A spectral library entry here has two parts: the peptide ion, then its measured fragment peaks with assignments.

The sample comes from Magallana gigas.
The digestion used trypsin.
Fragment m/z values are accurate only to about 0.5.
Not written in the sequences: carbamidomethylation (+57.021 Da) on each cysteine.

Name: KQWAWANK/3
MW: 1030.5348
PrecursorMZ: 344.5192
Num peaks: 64
130.14 12 y1-NH3
157.21 9
159.17 13 immonium W
175.18 15
185.18 21
187.15 23
199.24 11
201.15 12
213.25 14
215.19 25
219.18 8
227.25 11
235.24 36
243.80 100
251.30 16
257.80 58 b4^2+
259.76 61 y4^2+
261.21 9 y2
263.28 8
295.26 8 y5^2+
296.39 8
310.38 17
316.42 10
317.46 9
319.48 8
321.50 6
326.22 20
327.54 38
328.42 28
329.63 7
331.06 11
332.33 86 y3
333.33 22
335.19 89
335.88 47
336.91 18
337.82 7
338.47 16
350.78 6 b5^2+
373.35 8
385.35 14
386.36 10
401.49 22
410.66 9
416.57 8
423.36 14
424.41 42
437.29 8
443.39 10 b7^2+ or b3
444.36 7
452.05 8
459.66 13
460.33 19
469.34 14
476.34 31
480.40 7
486.36 18
497.37 7
503.38 17
514.33 48 b4
515.36 8 b4 isotope
518.30 83 y4
519.30 13 y4 isotope
573.32 9
Estimated probability: 90%

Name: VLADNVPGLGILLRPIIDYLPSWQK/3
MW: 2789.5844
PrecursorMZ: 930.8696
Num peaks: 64
496.31 2 b5-NH3
513.32 2
567.36 3
595.33 4 b6-NH3
612.30 4 b6
613.39 2 b6 isotope
645.33 2
716.49 2
758.27 4
759.17 2
814.81 2
833.72 2
838.29 2
838.91 1
849.51 1
854.12 2
865.48 2
871.66 3 y14^2+
876.47 1
877.53 2
879.55 2
895.30 2
896.25 2
898.14 2
898.99 2
900.25 2
901.17 3
913.52 4
914.72 1
918.19 2
919.14 2
954.73 2
956.66 6 y16^2+
957.55 2
965.01 1
1013.60 2
1026.39 1
1027.42 2
1037.50 1
1038.59 2
1041.67 2 y18^2+
1057.11 2
1062.82 2
1074.74 2
1078.89 2
1090.36 100 y19^2+
1091.19 31
1092.37 2
1116.64 2
1126.70 2
1130.28 1
1139.03 2
1139.89 7 y20^2+
1140.84 2
1146.49 2
1196.84 6 y21^2+
1197.64 3
1226.65 2
1245.75 3
1254.44 6 y22^2+
1255.32 4
1265.70 3
1289.87 15 y23^2+
1290.74 9
Estimated probability: 99%

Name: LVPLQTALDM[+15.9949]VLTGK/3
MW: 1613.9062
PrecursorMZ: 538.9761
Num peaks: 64
185.16 5 a2
204.19 2
213.17 9 b2
305.27 10 y3
339.35 1
353.25 1
362.32 1
368.31 2
390.36 3 y7^2+
391.37 2
418.42 6 y4
424.77 3
440.83 3
446.88 5 y8^2+
462.37 5
468.41 18
482.38 2 y9^2+
490.93 2
493.35 3
505.95 5
508.84 4
511.20 2
517.23 3 y5
520.46 2
521.31 4
522.15 5
527.12 4
528.04 3
529.56 2
530.36 3
549.02 1
550.01 4 b10^2+
551.42 1
585.26 1
585.99 2
599.45 9 b11^2+
600.37 2
624.22 2
634.28 2
652.48 1
656.03 12 b12^2+
656.84 2
664.41 2
665.40 2
666.84 3
686.98 1
693.06 15 y13-H2O^2+
693.93 2
697.58 1
702.06 100 y13^2+
702.88 9
706.58 9 b13^2+
723.39 4 b7
724.44 1 b7 isotope
735.26 5
736.37 2
751.62 1
767.42 2
779.40 4 y7
780.36 2 y7 isotope
781.42 2
892.43 3 y8
1197.62 2
1198.73 1
Estimated probability: 99%